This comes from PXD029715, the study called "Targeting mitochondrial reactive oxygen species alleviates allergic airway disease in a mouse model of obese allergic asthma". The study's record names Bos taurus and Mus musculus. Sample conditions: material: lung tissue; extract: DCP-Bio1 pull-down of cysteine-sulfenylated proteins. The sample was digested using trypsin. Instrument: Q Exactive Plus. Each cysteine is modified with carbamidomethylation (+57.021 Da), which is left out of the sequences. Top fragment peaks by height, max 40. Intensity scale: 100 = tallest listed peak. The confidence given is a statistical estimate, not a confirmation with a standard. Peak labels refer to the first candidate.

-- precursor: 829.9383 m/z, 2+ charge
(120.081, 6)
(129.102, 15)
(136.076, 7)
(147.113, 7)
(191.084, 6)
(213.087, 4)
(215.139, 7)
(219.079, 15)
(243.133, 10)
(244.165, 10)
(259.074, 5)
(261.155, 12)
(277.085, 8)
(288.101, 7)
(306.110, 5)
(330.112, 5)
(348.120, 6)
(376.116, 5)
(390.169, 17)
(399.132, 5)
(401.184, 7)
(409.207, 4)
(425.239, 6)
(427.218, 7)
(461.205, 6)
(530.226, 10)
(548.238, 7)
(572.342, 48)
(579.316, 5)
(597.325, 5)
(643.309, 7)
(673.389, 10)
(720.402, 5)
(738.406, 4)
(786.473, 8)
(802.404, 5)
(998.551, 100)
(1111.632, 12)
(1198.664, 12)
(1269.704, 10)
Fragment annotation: 147.11 -> y1, 261.16 -> y2, 572.34 -> y5, 673.39 -> y6, 786.47 -> y7, 998.55 -> y9, 1111.63 -> y10, 1198.66 -> y11, 1269.70 -> y12, 243.13 -> b2, 390.17 -> b3, 461.21 -> b4, 548.24 -> b5, 129.10 -> y1-H2O, 530.23 -> b5-H2O, 597.33 -> b6-CH4SO, 643.31 -> b6-H2O, 215.14 -> a2, 191.08 -> internal-M[+15.9949]A-CO, 213.09 -> internal-PD, 219.08 -> internal-M[+15.9949]A, 259.07 -> internal-EM[+15.9949]-H2O, 277.09 -> internal-EM[+15.9949], 288.10 -> internal-M[+15.9949]AS-H2O, 306.11 -> internal-M[+15.9949]AS, 330.11 -> internal-EM[+15.9949]A-H2O, 348.12 -> internal-EM[+15.9949]A, 427.22 -> internal-PDLT
Top candidate: LEM[+15.9949]ASLPDLTPTINK (almost certain)
Modified residues: oxidation on M3
Elemental formula: C72H123N17O25S
Theoretical neutral mass: 1657.8597 Da
Explained intensity: 84%
Cleavages seen: 10 of 14
From protein: Laminin subunit beta-3 (Lamb3, Q61087)
Taxon: Mus musculus
Measured neutral mass: 1657.862 Da
Order not fixed by the main ion series: L1-E2, P7-D8, P11-I13